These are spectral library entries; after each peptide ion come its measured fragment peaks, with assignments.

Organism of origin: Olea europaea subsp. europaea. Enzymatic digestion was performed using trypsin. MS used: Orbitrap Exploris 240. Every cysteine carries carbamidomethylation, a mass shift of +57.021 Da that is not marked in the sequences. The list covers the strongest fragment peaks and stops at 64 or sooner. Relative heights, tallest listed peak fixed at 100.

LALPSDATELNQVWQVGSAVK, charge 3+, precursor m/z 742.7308
1011.546 | 12 b10+
974.562 | 11
973.545 | 26 y9+
927.534 | 13
898.451 | 20 b9+
874.470 | 100 y8+
828.391 | 13
714.327 | 18
688.398 | 32 y7+
681.635 | 12
671.368 | 16 y7-NH3+
601.247 | 12 internal PSDATE
572.348 | 14
560.343 | 39 y6+
478.716 | 12
461.273 | 28 y5+
454.195 | 13
428.284 | 15
418.045 | 9
315.148 | 13 internal WQ
300.118 | 19 internal PSD
298.215 | 15 b3+
283.145 | 17
281.049 | 11
243.108 | 14 internal NQ
228.135 | 14 internal LN
226.816 | 13
185.128 | 73 b2+
159.092 | 50 immonium W
157.133 | 28 a2+
147.113 | 34 y1+
136.076 | 32
130.264 | 9
130.087 | 24 y1-NH3+
129.103 | 19 y1-H2O+
120.080 | 22
Est. probability: 0.99

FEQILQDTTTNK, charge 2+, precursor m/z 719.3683
1033.543 | 27 y9+
920.465 | 52 y8+
807.388 | 23 y7+
764.372 | 40
679.332 | 16 y6+
564.298 | 27 y5+
547.266 | 16 y5-NH3+
533.224 | 16
490.271 | 16
405.178 | 35 b3+
382.694 | 13
362.204 | 14 y3+
345.192 | 15
317.145 | 37 internal TTN
277.119 | 35 b2+
249.124 | 33 a2+
232.140 | 15
231.061 | 16
230.113 | 100
216.095 | 14
197.129 | 12
147.287 | 13
120.080 | 57 immonium F
Est. probability: 0.99